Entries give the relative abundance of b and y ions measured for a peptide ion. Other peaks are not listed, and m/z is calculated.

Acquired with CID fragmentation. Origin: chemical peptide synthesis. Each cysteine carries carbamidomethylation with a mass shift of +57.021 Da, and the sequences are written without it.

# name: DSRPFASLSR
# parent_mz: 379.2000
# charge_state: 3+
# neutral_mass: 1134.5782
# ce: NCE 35
* 175.119 254 "y(1)"
* 180.087 13 "b(3)^2"
* 188.121 68 "y(3)^2"
* 203.066 53 "b(2)"
* 228.614 26 "b(4)^2"
* 231.637 432 "y(4)^2"
* 262.151 551 "y(2)"
* 267.156 120 "y(5)^2"
* 302.148 106 "b(5)^2"
* 337.666 991 "b(6)^2"
* 340.690 1000 "y(6)^2"
* 359.167 227 "b(3)"
* 375.235 56 "y(3)"
* 381.182 5 "b(7)^2"
* 389.216 75 "y(7)^2"
* 437.725 175 "b(8)^2"
* 462.267 733 "y(4)"
* 467.267 219 "y(8)^2"
* 481.241 112 "b(9)^2"
* 533.304 133 "y(5)"
* 603.289 178 "b(5)"
* 674.326 268 "b(6)"
* 680.373 8 "y(6)"
* 761.358 40 "b(7)"
* 777.425 3 "y(7)"
* 874.442 1 "b(8)"
END

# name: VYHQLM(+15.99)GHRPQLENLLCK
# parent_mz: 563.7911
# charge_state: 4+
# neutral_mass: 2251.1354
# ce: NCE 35
* 210.617 3 "y(3)^2"
* 263.139 48 "b(2)"
* 264.632 8 "b(4)^2"
* 267.159 8 "y(4)^2"
* 307.143 55 "y(2)"
* 321.174 6 "b(5)^2"
* 324.181 4 "y(5)^2"
* 328.157 8 "b(8)^3"
* 394.692 11 "b(6)^2"
* 400.198 36 "b(3)"
* 412.542 4 "b(10)^3"
* 420.228 78 "y(3)"
* 423.202 12 "b(7)^2"
* 424.236 5 "y(10)^3"
* 445.244 7 "y(7)^2"
* 455.228 47 "b(11)^3"
* 491.732 45 "b(8)^2"
* 492.922 51 "b(12)^3"
* 509.273 16 "y(8)^2"
* 528.257 33 "b(4)"
* 533.312 85 "y(4)"
* 535.937 201 "b(13)^3"
* 537.941 68 "y(13)^3"
* 557.800 161 "y(9)^2"
* 569.782 8 "b(9)^2"
* 573.951 82 "b(14)^3"
* 618.309 114 "b(10)^2"
* 618.322 114 "y(15)^3"
* 635.850 33 "y(10)^2"
* 641.341 36 "b(5)"
* 647.354 149 "y(5)"
* 649.340 15 "b(16)^3"
* 664.008 1000 "y(16)^3"
* 682.338 62 "b(11)^2"
* 702.684 18 "b(17)^3"
* 704.380 38 "y(11)^2"
* 718.363 432 "y(17)^3"
* 732.891 110 "y(12)^2"
* 738.880 72 "b(12)^2"
* 776.397 34 "y(6)"
* 788.376 33 "b(6)"
* 803.401 54 "b(13)^2"
* 806.408 38 "y(13)^2"
* 845.397 5 "b(7)"
* 860.423 156 "b(14)^2"
* 889.481 7 "y(7)"
* 916.965 104 "b(15)^2"
* 926.980 7 "y(15)^2"
* 973.507 48 "b(16)^2"
* 982.456 11 "b(8)"
* 995.509 2 "y(16)^2"
* 1114.593 3 "y(9)"
* 1138.557 2 "b(9)"
END

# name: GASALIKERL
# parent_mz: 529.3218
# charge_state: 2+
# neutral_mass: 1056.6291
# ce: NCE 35
* 216.098 40 "b(3)"
* 287.135 96 "b(4)"
* 288.203 215 "y(2)"
* 321.203 3 "b(7)^2"
* 329.716 26 "y(5)^2"
* 386.258 139 "y(6)^2"
* 400.219 316 "b(5)"
* 417.246 397 "y(3)"
* 421.777 211 "y(7)^2"
* 463.775 625 "b(9)^2"
* 465.293 667 "y(8)^2"
* 500.811 92 "y(9)^2"
* 513.303 148 "b(6)"
* 545.341 841 "y(4)"
* 641.398 59 "b(7)"
* 658.425 1000 "y(5)"
* 770.441 80 "b(8)"
* 771.509 427 "y(6)"
* 842.546 75 "y(7)"
* 926.542 7 "b(9)"
* 929.578 56 "y(8)"
END

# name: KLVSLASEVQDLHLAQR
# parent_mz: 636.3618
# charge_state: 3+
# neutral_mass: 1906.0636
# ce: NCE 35
* 242.186 28 "b(2)"
* 244.153 10 "y(4)^2"
* 271.189 1 "b(5)^2"
* 303.178 28 "y(2)"
* 312.682 71 "y(5)^2"
* 341.255 45 "b(3)"
* 369.224 94 "y(6)^2"
* 374.215 155 "y(3)"
* 414.745 12 "b(8)^2"
* 426.738 16 "y(7)^2"
* 428.287 20 "b(4)"
* 487.299 257 "y(4)"
* 490.767 35 "y(8)^2"
* 528.308 4 "b(10)^2"
* 540.301 147 "y(9)^2"
* 541.371 99 "b(5)"
* 585.822 29 "b(11)^2"
* 604.823 48 "y(10)^2"
* 612.408 57 "b(6)"
* 624.358 313 "y(5)"
* 642.364 3 "b(12)^2"
* 648.339 126 "y(11)^2"
* 683.857 373 "y(12)^2"
* 699.440 17 "b(7)"
* 710.893 104 "b(13)^2"
* 737.442 96 "y(6)"
* 740.399 77 "y(13)^2"
* 767.435 81 "b(14)^2"
* 783.915 642 "y(14)^2"
* 802.954 26 "b(15)^2"
* 828.483 90 "b(8)"
* 833.450 1000 "y(15)^2"
* 852.469 132 "y(7)"
* 866.983 53 "b(16)^2"
* 889.992 919 "y(16)^2"
* 927.551 43 "b(9)"
* 980.527 103 "y(8)"
* 1055.609 16 "b(10)"
* 1079.596 50 "y(9)"
* 1170.636 61 "b(11)"
* 1208.638 8 "y(10)"
* 1283.721 36 "b(12)"
* 1295.670 21 "y(11)"
* 1366.707 9 "y(12)"
* 1566.823 2 "y(14)"
* 1604.901 5 "b(15)"
END

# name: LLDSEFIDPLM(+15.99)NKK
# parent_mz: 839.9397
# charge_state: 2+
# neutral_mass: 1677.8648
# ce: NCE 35
* 275.208 5 "y(2)"
* 342.202 21 "b(3)"
* 389.251 13 "y(3)"
* 429.234 12 "b(4)"
* 431.229 8 "y(7)^2"
* 536.286 25 "y(4)"
* 558.277 46 "b(5)"
* 561.305 21 "y(9)^2"
* 625.826 13 "y(10)^2"
* 649.370 19 "y(5)"
* 669.342 150 "y(11)^2"
* 705.345 133 "b(6)"
* 726.856 211 "y(12)^2"
* 746.423 1000 "y(6)"
* 766.887 27 "b(13)^2"
* 783.398 42 "y(13)^2"
* 818.429 167 "b(7)"
* 861.450 175 "y(7)"
* 933.456 465 "b(8)"
* 974.534 107 "y(8)"
* 1030.509 8 "b(9)"
* 1121.602 103 "y(9)"
* 1143.593 25 "b(10)"
* 1250.645 27 "y(10)"
* 1290.629 14 "b(11)"
* 1337.677 20 "y(11)"
* 1404.672 15 "b(12)"
* 1452.704 15 "y(12)"
* 1532.766 12 "b(13)"
END